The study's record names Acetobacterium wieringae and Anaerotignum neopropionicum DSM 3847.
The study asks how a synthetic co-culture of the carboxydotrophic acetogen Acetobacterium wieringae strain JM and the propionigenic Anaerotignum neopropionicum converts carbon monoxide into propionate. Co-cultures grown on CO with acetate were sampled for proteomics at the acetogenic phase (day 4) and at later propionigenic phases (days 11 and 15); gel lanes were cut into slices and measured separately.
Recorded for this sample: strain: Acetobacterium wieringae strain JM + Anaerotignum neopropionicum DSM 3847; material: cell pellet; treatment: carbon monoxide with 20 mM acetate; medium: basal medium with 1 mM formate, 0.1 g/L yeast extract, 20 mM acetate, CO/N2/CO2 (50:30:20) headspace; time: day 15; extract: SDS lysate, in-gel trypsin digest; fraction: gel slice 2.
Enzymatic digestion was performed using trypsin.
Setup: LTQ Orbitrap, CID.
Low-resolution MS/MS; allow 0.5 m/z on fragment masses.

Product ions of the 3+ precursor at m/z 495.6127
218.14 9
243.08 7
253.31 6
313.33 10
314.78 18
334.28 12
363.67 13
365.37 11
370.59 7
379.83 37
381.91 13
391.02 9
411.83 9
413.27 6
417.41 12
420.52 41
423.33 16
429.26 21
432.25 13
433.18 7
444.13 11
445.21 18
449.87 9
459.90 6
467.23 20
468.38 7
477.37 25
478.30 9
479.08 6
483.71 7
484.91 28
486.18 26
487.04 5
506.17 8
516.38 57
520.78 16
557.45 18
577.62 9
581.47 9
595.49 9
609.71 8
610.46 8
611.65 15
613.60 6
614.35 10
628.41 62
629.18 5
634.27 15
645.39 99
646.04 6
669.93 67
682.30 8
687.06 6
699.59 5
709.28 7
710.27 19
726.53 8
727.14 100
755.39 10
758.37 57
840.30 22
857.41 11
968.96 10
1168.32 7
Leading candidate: INSEIAVLEANIAK (prob. 0.99)
Formula: C65H113N17O22 | Precursor error: -5.6 ppm | Intensity explained: 58% | Measured neutral mass: 1483.816 Da | Order taken from the database: I1-E4, I5-A6, N11-I12
Fragment annotation: 218.14 -> y2; 370.59 -> y7-H2O++; 379.83 -> y7++; 411.83 -> b8-H2O++; 420.52 -> b8++; 429.26 -> y8++; 444.13 -> b4; 445.21 -> y4; 516.38 -> y5; 520.78 -> b10++; 628.41 -> b6; 634.27 -> b12++; 645.39 -> y6; 669.93 -> b13++; 709.28 -> b7-H2O; 727.14 -> b7; 758.37 -> y7; 840.30 -> b8; 857.41 -> y8